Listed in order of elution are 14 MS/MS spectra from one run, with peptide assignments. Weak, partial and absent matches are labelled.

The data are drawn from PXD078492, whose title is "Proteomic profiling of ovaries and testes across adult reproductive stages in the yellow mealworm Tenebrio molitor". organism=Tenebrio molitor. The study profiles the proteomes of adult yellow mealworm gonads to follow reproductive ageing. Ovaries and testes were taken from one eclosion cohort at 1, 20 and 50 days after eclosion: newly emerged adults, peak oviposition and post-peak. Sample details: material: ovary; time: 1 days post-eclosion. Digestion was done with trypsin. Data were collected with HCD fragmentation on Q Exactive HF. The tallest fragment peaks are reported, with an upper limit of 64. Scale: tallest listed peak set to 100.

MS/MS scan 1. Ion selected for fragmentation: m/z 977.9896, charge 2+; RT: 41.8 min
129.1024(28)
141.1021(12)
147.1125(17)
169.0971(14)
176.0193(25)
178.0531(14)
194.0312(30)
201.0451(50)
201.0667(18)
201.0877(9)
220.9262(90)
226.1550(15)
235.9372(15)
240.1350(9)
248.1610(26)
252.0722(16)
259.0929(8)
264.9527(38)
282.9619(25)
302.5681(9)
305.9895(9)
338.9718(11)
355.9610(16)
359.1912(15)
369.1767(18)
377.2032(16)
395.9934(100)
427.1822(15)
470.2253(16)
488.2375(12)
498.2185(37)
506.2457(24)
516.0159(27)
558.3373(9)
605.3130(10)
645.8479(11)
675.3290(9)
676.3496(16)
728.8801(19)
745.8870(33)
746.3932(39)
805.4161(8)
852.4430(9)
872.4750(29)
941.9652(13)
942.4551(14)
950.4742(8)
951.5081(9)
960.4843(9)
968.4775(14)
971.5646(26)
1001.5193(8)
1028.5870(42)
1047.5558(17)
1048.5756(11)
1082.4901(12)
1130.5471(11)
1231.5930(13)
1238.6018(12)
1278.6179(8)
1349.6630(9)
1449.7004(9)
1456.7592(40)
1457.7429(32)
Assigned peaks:
- y1, 147.1125
- y2, 248.1610
- y3, 377.2032
- y4, 506.2457
- y5, 605.3130
- y6, 676.3496
- y8, 872.4750
- y9, 1001.5193
- y10, 1130.5471
- y11, 1231.5930
- y13, 1456.7592
- y13^2, 728.8801
- y17^2, 941.9652
- b2, 169.0971
- b3, 240.1350
- b4, 369.1767
- b5, 498.2185
- b10, 1082.4901
- b12, 1278.6179
- b13, 1349.6630
- b13^2, 675.3290
- y1-18, 129.1024
- y3-18, 359.1912
- y4-18, 488.2375
- a2, 141.1021
- a5, 470.2253
- prec-18^2, 968.4775
- int PAEE, 427.1822
Ranked matches:
#1 APAEEPKTEEPVAVEETK as its M+1 isotope 99%
Theoretical neutral mass: 1952.9579 Da
Matched intensity: 36%
Bond coverage: 15 of 17
Observed mass: 1953.965 Da (M+1 peak)

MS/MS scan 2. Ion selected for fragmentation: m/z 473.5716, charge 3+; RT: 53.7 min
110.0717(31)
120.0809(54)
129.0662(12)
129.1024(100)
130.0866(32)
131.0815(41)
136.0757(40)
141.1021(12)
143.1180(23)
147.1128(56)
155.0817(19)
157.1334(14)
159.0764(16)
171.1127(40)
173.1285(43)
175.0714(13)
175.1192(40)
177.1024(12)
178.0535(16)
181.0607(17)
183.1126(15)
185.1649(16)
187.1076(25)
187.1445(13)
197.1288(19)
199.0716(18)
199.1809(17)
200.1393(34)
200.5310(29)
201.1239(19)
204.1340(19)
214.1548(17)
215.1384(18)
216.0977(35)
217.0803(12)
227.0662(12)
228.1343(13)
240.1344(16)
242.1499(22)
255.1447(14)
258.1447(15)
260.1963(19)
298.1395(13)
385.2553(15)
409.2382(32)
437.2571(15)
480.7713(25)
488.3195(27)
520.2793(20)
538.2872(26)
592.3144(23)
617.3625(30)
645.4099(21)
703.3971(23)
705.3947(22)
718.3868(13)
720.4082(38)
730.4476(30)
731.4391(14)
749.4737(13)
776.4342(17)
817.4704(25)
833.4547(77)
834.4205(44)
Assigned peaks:
- y1, 147.1128
- y5, 703.3971
- y7^2, 437.2571
- y8^2, 480.7713
- y9^2, 538.2872
- y1-18, 129.1024
- y1-17, 130.0866
- y2-18, 258.1447
- b2-18, 227.0662
- a2, 217.0803
Ranked matches:
#1 EDVDSGLE[Carbamidomethyl]KLEK 30%
#2 EDVDSGLEK[Carbamidomethyl]LEK 10%
Positional isomers that this scan does not fully resolve.
Observed mass: 1417.693 Da

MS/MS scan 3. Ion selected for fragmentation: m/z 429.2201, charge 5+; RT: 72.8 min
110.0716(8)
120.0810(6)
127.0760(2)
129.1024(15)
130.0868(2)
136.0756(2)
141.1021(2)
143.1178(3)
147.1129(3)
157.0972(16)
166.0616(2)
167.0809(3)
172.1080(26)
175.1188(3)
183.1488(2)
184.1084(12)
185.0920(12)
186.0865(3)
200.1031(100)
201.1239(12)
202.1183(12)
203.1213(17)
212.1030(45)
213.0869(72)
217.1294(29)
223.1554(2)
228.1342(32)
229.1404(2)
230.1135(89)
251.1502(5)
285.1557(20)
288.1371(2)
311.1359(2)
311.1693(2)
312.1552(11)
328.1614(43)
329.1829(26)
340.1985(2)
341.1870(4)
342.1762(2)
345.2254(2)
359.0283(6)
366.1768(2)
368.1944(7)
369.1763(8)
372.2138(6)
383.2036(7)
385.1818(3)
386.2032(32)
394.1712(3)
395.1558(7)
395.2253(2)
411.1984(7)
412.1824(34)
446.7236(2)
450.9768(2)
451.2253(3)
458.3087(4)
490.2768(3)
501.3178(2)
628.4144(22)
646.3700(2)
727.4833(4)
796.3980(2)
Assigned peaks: none made
Ranked matches: none found
Observed mass: 2141.064 Da

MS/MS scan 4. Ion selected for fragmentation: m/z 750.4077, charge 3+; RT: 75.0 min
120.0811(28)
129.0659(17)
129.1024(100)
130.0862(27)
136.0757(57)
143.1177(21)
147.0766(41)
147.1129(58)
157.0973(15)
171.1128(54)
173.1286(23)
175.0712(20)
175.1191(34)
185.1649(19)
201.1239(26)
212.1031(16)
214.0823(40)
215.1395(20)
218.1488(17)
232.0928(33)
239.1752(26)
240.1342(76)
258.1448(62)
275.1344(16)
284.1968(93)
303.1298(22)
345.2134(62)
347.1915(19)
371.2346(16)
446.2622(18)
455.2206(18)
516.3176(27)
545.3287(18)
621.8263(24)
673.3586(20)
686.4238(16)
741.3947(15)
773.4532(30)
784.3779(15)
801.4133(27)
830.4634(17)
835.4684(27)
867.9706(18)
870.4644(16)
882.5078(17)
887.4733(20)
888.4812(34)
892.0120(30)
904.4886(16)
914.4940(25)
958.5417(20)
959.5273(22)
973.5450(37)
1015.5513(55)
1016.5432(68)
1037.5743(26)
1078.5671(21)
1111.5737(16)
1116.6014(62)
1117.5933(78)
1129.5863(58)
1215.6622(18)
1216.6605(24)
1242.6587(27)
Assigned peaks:
- y1, 147.1129
- y3, 347.1915
- y4, 446.2622
- y5, 545.3287
- y8, 830.4634
- y15^2, 835.4684
- y16^2, 892.0120
- y17^2, 973.5450
- y19^2, 1037.5743
- b2, 175.0712
- b3, 232.0928
- b4, 303.1298
- b10, 1078.5671
- y1-18, 129.1024
- y1-17, 130.0862
- y2-18, 258.1448
- b3-18, 214.0823
- a2, 147.0766
- a4, 275.1344
- imm(F), 120.0811
- imm(Y), 136.0757
Ranked matches:
#1 SSGAYIFRPVPDKDAVVVAEK as its M+1 isotope 99%
Theoretical neutral mass: 2247.1899 Da
Matched intensity: 35%
Bond coverage: 11 of 20
Observed mass: 2248.201 Da (M+1 peak)

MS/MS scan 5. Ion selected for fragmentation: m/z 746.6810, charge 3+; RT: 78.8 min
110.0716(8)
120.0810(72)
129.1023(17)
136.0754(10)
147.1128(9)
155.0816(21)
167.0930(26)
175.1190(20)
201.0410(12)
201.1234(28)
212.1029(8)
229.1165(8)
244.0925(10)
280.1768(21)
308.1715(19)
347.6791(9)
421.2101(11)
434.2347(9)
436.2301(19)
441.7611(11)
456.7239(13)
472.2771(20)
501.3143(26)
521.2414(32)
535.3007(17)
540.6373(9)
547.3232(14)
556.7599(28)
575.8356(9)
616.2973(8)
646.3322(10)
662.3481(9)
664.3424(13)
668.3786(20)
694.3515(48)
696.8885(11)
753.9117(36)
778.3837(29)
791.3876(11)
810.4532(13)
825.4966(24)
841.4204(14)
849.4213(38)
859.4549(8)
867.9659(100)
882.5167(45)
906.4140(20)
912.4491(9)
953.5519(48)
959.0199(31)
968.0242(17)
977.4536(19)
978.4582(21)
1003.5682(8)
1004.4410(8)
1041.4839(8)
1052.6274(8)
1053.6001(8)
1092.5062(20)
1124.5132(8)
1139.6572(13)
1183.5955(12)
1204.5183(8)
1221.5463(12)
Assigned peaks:
- y1, 175.1190
- y4, 434.2347
- y5, 547.3232
- y6, 662.3481
- y7, 791.3876
- y8, 906.4140
- y9, 977.4536
- y10, 1124.5132
- b2, 229.1165
- b5, 646.3322
- b7, 912.4491
- b7^2, 456.7239
- b8, 1041.4839
- b8^2, 521.2414
- b9^2, 556.7599
- a2, 201.1234
- imm(H), 110.0716
- imm(F), 120.0810
- y9+i, 978.4582
Ranked matches:
#1 DIFNRHEEAFADEDLATSR as its M+2 isotope 99%
Theoretical neutral mass: 2235.0192 Da
Matched intensity: 28%
Bond coverage: 12 of 18
Observed mass: 2237.021 Da (M+2 peak)

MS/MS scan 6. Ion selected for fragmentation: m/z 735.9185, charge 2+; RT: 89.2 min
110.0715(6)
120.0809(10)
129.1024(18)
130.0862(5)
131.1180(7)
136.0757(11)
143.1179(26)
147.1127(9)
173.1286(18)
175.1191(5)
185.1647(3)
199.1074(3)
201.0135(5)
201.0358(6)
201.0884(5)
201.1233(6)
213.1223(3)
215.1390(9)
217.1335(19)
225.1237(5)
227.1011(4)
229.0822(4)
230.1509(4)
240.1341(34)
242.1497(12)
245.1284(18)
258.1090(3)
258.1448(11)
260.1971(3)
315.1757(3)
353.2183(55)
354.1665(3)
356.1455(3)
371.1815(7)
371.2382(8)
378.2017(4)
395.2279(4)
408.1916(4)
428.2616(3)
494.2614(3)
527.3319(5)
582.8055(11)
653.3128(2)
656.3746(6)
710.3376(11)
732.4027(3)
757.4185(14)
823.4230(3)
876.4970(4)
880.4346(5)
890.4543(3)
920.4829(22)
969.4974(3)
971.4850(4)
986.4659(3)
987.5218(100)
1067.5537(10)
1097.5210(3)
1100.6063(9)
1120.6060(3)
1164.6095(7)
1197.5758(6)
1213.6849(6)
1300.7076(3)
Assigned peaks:
- y1, 175.1191
- y7, 732.4027
- y9, 890.4543
- y10, 987.5218
- y10^2, 494.2614
- y11, 1100.6063
- y12, 1213.6849
- y13, 1300.7076
- b2, 258.1448
- y10-18, 969.4974
- b2-18, 240.1341
- b3-18, 353.2183
- a1, 143.1179
- a2, 230.1509
- int SL-28, 173.1286
- int SL, 201.1233
Ranked matches:
#1 [Carbamidomethyl]-ISLIPSASVQVSGR 85%
Theoretical neutral mass: 1469.8202 Da
Matched intensity: 47%
Bond coverage: 7 of 13
Observed mass: 1469.822 Da

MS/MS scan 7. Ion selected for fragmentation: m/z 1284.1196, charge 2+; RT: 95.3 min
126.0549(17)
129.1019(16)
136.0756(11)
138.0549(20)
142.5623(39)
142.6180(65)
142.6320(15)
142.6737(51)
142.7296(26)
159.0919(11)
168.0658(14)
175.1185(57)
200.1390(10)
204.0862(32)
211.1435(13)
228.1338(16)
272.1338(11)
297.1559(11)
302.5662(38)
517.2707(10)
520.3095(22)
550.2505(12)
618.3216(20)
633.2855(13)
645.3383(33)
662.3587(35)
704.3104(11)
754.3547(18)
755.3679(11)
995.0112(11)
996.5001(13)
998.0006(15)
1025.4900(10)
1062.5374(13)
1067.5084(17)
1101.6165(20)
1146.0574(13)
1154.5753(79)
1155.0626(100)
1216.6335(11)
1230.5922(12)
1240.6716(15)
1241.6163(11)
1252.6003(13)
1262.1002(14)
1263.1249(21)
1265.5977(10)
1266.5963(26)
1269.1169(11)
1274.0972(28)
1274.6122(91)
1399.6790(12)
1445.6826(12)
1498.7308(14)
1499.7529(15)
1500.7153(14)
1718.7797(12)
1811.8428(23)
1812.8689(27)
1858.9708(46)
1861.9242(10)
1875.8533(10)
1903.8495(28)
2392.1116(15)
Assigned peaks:
- y1, 175.1185
- y5, 662.3587
- y12, 1399.6790
- y13, 1498.7308
- y16, 1811.8428
- y20^2, 1154.5753
- b7, 754.3547
- b10, 1067.5084
- b16, 1718.7797
- b18, 1903.8495
- y2-17, 272.1338
- y5-17, 645.3383
- y20-17^2, 1146.0574
- prec-18^2, 1274.0972
- prec-17^2, 1274.6122
- imm(Y), 136.0756
- imm(W), 159.0919
Ranked matches:
#1 AGEWGPRPSEVGFNYAGQPIYNR as its M+2 isotope 90%
Theoretical neutral mass: 2564.2197 Da
Matched intensity: 34%
Bond coverage: 7 of 22
Observed mass: 2566.225 Da (M+2 peak)

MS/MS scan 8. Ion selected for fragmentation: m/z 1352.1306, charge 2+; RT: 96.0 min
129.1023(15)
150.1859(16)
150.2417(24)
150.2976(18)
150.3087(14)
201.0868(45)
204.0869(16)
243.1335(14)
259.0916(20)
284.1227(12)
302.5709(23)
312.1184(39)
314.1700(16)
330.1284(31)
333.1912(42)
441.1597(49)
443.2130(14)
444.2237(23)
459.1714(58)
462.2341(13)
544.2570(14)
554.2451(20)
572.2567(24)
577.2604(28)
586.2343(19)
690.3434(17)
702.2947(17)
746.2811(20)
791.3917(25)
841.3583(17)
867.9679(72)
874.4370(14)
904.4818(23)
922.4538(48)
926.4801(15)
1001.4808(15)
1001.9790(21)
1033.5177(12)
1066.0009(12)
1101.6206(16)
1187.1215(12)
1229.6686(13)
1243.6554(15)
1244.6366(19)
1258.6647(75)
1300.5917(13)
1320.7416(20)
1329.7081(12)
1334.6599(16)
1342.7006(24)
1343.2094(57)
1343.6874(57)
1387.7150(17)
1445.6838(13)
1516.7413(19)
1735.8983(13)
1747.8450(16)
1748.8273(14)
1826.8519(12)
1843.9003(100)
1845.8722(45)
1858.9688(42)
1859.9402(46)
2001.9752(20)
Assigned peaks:
- y2, 333.1912
- y3, 462.2341
- y4, 577.2604
- y5, 690.3434
- y6, 791.3917
- y7, 904.4818
- y8, 1033.5177
- y10, 1258.6647
- y11, 1387.7150
- y12, 1516.7413
- y15, 1843.9003
- y15^2, 922.4538
- y17, 2001.9752
- y17^2, 1001.4808
- y18^2, 1066.0009
- b2, 259.0916
- b3, 330.1284
- b4, 459.1714
- b5, 572.2567
- y1-18, 129.1023
- y3-18, 444.2237
- y15-17, 1826.8519
- b3-18, 312.1184
- b4-18, 441.1597
- b5-18, 554.2451
- b8-18, 841.3583
- a5, 544.2570
- int EA, 201.0868
- int EI, 243.1335
- int AEI, 314.1700
- int EAEI, 443.2130
- int PTEEE, 586.2343
- y17^2+i, 1001.9790
Ranked matches:
#1 EEAEIEGTPTEEEPKELTLDEWK as its M+1 isotope 99%
Theoretical neutral mass: 2701.2494 Da
Matched intensity: 56%
Bond coverage: 16 of 22
Observed mass: 2702.247 Da (M+1 peak)

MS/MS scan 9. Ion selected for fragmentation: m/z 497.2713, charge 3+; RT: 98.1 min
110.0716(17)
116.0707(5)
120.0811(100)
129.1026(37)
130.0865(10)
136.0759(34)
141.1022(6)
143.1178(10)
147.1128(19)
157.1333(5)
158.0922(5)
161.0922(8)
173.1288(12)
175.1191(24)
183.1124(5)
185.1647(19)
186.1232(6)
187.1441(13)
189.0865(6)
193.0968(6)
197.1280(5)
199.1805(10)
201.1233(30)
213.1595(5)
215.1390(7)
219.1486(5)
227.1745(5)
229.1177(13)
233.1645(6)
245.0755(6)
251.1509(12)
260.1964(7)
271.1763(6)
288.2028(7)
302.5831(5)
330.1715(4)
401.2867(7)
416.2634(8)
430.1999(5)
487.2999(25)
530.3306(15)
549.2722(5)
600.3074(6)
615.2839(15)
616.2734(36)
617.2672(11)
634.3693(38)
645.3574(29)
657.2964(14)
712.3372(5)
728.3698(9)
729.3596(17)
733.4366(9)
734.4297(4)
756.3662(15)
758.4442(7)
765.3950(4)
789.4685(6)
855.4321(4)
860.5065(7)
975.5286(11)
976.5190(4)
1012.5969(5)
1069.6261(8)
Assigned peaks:
- y1, 175.1191
- y2, 288.2028
- y3, 416.2634
- y4, 487.2999
- y5, 634.3693
- y6, 733.4366
- b2, 251.1509
- b6, 657.2964
- b7, 756.3662
- b8, 855.4321
- y1-17, 158.0922
- y2-17, 271.1763
- a7, 728.3698
- imm(H), 110.0716
- imm(F), 120.0811
Ranked matches:
#1 LHFDSGVVFAQLR as its M+1 isotope 99%
Theoretical neutral mass: 1487.7885 Da
Matched intensity: 36%
Bond coverage: 8 of 12
Observed mass: 1488.792 Da (M+1 peak)

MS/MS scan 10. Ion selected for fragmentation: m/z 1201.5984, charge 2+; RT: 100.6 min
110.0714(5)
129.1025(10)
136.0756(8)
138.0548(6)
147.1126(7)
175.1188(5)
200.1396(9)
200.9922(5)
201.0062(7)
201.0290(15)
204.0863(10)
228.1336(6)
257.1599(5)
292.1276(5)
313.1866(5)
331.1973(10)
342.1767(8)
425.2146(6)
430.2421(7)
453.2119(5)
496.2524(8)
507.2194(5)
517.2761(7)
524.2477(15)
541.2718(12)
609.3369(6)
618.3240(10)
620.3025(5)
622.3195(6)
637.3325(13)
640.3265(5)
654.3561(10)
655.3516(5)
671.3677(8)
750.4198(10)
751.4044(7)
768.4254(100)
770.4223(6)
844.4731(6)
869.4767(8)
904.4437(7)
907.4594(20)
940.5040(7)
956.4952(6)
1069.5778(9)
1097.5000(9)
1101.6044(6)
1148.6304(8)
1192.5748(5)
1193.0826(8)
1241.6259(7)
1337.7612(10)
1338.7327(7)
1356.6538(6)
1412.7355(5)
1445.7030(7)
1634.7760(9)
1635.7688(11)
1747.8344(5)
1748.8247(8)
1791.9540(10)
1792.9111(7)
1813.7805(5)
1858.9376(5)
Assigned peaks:
- y1, 147.1126
- y6, 671.3677
- y7, 768.4254
- y8, 869.4767
- y9, 956.4952
- y10, 1069.5778
- y12, 1241.6259
- y13, 1356.6538
- y15, 1634.7760
- y16, 1747.8344
- b3, 313.1866
- b5, 541.2718
- b6, 654.3561
- b13, 1445.7030
- y1-18, 129.1025
- y7-17, 751.4044
- b5-17, 524.2477
- b6-17, 637.3325
- b7-17, 750.4198
- prec-17^2, 1192.5748
- int NI-28, 200.1396
- int NI, 228.1336
- int NNI, 342.1767
- int PPGLQE, 622.3195
- imm(Y), 136.0756
- prec-17^2+i, 1193.0826
- y15+i, 1635.7688
- y16+i, 1748.8247
Ranked matches:
#1 IAQNNIIDYDGDLSTPPGLQEK as its M+1 isotope 99%
Theoretical neutral mass: 2400.1809 Da
Matched intensity: 56%
Bond coverage: 12 of 21
Observed mass: 2401.182 Da (M+1 peak)

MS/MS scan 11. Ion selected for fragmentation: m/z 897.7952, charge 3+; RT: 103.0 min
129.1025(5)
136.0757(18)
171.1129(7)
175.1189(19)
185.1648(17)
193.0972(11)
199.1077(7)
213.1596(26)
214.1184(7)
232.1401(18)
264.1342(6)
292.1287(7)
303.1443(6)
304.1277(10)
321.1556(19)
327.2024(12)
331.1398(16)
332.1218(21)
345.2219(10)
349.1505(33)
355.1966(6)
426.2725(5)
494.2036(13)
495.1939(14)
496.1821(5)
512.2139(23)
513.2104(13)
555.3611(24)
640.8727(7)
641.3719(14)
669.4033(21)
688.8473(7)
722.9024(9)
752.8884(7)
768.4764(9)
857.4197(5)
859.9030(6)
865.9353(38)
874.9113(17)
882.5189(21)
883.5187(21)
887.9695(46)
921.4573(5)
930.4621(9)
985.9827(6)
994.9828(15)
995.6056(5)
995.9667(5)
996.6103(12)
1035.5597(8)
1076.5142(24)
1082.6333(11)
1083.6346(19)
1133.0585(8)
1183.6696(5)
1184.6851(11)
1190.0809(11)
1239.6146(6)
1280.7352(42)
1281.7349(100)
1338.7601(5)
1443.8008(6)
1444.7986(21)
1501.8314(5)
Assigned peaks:
- y1, 175.1189
- y8, 1035.5597
- y11^2, 688.8473
- y12^2, 752.8884
- y14^2, 865.9353
- y15^2, 930.4621
- y16^2, 994.9828
- y17^2, 1076.5142
- y18^2, 1133.0585
- y19^2, 1190.0809
- y20^2, 1239.6146
- b2, 213.1596
- b4, 426.2725
- y14-17^2, 857.4197
- y15-18^2, 921.4573
- y16-18^2, 985.9827
- a2, 185.1648
- int LVN, 327.2024
- int PEK, 355.1966
- imm(Y), 136.0757
Ranked matches:
#1 VLVNLYEEPEKPEDALEYIRDR as its M+1 isotope 99%
Theoretical neutral mass: 2689.3599 Da
Matched intensity: 27%
Bond coverage: 11 of 21
Observed mass: 2690.364 Da (M+1 peak)

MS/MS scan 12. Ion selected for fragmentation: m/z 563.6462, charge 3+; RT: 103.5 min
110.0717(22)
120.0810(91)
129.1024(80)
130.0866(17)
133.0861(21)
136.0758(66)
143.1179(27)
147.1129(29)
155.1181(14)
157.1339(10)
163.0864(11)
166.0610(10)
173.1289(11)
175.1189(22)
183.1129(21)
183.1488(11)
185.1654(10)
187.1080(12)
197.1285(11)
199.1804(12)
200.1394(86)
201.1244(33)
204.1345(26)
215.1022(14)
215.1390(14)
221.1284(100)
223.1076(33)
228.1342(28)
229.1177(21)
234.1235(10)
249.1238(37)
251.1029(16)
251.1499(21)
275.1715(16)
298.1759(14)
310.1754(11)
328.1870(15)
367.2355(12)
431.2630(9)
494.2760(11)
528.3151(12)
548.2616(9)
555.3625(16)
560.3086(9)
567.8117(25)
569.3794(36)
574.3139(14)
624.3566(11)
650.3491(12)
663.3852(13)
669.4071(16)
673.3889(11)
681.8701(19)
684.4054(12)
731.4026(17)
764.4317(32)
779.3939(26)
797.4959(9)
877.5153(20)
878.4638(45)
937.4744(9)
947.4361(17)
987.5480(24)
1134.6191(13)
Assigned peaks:
- y1, 147.1129
- y5, 560.3086
- y6, 673.3889
- y9, 987.5480
- y9^2, 494.2760
- y10, 1134.6191
- y10^2, 567.8117
- y11^2, 624.3566
- y12^2, 681.8701
- y13^2, 731.4026
- b2, 228.1342
- y1-18, 129.1024
- y1-17, 130.0866
- b3-17, 310.1754
- a2, 200.1394
- int LVD, 328.1870
- imm(F), 120.0810
Ranked matches:
#1 NLVDIFGEKLE[Carbamidomethyl]AGVK 25%
Observed mass: 1687.917 Da

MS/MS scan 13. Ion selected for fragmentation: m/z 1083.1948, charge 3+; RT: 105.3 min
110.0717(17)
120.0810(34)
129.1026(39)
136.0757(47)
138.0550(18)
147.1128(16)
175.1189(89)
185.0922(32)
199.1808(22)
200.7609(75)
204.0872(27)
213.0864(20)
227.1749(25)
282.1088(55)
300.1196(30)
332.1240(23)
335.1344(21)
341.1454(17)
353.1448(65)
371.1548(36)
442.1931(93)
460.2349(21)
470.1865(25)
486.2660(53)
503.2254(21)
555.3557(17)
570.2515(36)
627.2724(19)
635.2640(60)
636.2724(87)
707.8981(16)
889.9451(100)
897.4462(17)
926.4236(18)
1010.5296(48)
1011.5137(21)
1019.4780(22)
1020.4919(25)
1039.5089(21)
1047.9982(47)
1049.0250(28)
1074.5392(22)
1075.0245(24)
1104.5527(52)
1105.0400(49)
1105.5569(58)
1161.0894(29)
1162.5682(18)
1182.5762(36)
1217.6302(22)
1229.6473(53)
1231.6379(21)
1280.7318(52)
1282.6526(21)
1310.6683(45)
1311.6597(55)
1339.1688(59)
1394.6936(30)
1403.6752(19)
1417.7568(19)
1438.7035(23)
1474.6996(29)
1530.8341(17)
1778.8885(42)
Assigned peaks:
- y1, 175.1189
- y4, 486.2660
- y8, 1010.5296
- y10, 1182.5762
- y11, 1310.6683
- y15, 1778.8885
- y15^2, 889.9451
- y18^2, 1019.4780
- y19^2, 1047.9982
- y20^2, 1104.5527
- y21^2, 1161.0894
- y22^2, 1217.6302
- y25^2, 1339.1688
- y27^2, 1438.7035
- b2, 213.0864
- b3, 300.1196
- b4, 371.1548
- b5, 442.1931
- b6, 570.2515
- b7, 627.2724
- b10, 926.4236
- b11, 1039.5089
- y26-17^2, 1394.6936
- b3-18, 282.1088
- b4-18, 353.1448
- a2, 185.0922
- a11, 1011.5137
- int II-28, 199.1808
- int II, 227.1749
- imm(H), 110.0717
- imm(F), 120.0810
- imm(Y), 136.0757
Ranked matches:
#1 DPSAAQGGEIILGGSDPAHYKGDFTYLPVDR as its M+1 isotope 99%
Theoretical neutral mass: 3245.5629 Da
Matched intensity: 56%
Bond coverage: 17 of 30
Observed mass: 3246.563 Da (M+1 peak)

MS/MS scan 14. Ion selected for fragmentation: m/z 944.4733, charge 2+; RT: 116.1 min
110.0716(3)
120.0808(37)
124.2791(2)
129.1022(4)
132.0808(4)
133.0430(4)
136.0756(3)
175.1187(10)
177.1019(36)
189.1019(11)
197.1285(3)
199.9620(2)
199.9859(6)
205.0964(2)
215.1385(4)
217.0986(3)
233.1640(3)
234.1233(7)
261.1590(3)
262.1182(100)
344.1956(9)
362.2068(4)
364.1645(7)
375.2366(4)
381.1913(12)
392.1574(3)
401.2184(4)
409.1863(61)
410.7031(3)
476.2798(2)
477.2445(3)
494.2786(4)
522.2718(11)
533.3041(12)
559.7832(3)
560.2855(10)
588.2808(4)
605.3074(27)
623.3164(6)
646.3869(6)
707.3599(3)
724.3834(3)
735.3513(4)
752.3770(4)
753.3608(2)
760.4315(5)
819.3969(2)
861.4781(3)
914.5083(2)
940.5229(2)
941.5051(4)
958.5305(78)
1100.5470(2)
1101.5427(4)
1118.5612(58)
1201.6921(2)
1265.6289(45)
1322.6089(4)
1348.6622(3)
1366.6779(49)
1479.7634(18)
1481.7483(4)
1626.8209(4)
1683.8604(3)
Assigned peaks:
- y1, 175.1187
- y3, 375.2366
- y4, 476.2798
- y5, 533.3041
- y6, 646.3869
- y7, 760.4315
- y8, 861.4781
- y9, 958.5305
- y10, 1118.5612
- y10^2, 559.7832
- y11, 1265.6289
- y12, 1366.6779
- y13, 1479.7634
- y14, 1626.8209
- y15, 1683.8604
- b1, 205.0964
- b2, 262.1182
- b3, 409.1863
- b4, 522.2718
- b5, 623.3164
- y9-18, 940.5229
- y9-17, 941.5051
- y10-18, 1100.5470
- y10-17, 1101.5427
- y12-18, 1348.6622
- b5-18, 605.3074
- b6-18, 752.3770
- a1, 177.1019
- a2, 234.1233
- a3, 381.1913
- a4, 494.2786
- int LT-18, 197.1285
- int LT, 215.1385
- int FL-28, 233.1640
- int FL, 261.1590
- int FLT-18, 344.1956
- int FLT, 362.2068
- imm(F), 120.0808
- imm(C(cam)), 133.0430
Ranked matches:
#1 [Carbamidomethyl]-FGFLTFC[Carbamidomethyl]PTNLGTTVR 90%
Theoretical neutral mass: 1886.9349 Da
Matched intensity: 87%
Bond coverage: 14 of 15
Observed mass: 1886.932 Da